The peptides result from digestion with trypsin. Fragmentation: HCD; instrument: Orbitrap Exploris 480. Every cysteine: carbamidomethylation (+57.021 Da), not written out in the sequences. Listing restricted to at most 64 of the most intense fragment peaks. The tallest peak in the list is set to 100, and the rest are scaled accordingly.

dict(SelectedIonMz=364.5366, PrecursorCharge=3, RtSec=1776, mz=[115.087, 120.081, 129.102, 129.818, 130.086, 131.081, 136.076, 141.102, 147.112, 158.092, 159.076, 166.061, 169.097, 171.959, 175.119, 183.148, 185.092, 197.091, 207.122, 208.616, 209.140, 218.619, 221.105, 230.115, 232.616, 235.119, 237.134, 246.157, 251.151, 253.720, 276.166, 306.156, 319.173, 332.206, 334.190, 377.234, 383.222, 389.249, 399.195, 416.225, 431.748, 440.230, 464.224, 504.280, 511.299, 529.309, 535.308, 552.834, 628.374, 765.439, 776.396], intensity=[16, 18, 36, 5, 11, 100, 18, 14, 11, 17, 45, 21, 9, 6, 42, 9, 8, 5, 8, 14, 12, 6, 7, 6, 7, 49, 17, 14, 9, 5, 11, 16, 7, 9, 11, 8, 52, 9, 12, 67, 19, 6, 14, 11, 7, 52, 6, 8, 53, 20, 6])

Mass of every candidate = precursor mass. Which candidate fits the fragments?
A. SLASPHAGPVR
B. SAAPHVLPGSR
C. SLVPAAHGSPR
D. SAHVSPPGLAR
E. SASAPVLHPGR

Option B: SAAPHVLPGSR. Matched b and y ions stand at 1 for A, 13 for B, 3 for C, 3 for D and 2 for E.

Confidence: 99%
Assignments:
- 175.119: y(1)
- 319.173: y(3)
- 416.225: y(4)
- 208.616: y(4)++
- 529.309: y(5)
- 628.374: y(6)
- 765.439: y(7)
- 383.222: y(7)++
- 431.748: y(8)++
- 159.076: b(2)
- 230.115: b(3)
- 464.224: b(5)
- 232.616: b(5)++
- 158.092: y(1)-NH3
- 399.195: y(4)-NH3
- 511.299: y(5)-H2O
- 131.081: a(2)
- 141.102: internal-AP-CO
- 169.097: internal-AP
- 207.122: internal-PH-CO
- 209.140: internal-HV-CO
- 235.119: internal-PH
- 237.134: internal-HV
- 306.156: internal-APH
- 334.190: internal-PHV